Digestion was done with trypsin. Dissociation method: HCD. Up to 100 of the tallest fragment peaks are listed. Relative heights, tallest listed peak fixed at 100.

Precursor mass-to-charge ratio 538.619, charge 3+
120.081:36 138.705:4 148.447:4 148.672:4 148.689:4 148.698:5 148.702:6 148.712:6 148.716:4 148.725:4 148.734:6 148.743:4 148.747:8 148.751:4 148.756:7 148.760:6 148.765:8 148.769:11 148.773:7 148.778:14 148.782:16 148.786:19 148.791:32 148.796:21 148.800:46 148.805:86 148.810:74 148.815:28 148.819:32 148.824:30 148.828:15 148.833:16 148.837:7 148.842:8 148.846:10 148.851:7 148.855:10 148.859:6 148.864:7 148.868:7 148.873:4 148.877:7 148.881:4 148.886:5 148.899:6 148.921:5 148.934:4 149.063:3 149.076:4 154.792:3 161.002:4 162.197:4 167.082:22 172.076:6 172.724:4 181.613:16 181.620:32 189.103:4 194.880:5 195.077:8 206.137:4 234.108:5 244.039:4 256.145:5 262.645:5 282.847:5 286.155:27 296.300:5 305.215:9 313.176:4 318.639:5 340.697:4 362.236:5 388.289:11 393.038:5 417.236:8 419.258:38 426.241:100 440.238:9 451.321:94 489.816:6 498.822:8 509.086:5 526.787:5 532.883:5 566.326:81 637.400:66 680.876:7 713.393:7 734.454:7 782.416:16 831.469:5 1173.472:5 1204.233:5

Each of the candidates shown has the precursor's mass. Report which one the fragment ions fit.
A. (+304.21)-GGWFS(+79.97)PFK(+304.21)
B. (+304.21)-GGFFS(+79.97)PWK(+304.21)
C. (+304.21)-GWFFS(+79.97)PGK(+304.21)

(B)

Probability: 0.99
Fragment annotation: y1 451.321 | y2 637.400 | y3 734.454 | b1 362.236 | b2 419.258 | b3 566.326 | b4 713.393 | b5-H3PO4 782.416 | imm. F 120.081 | cleaved tag 305.215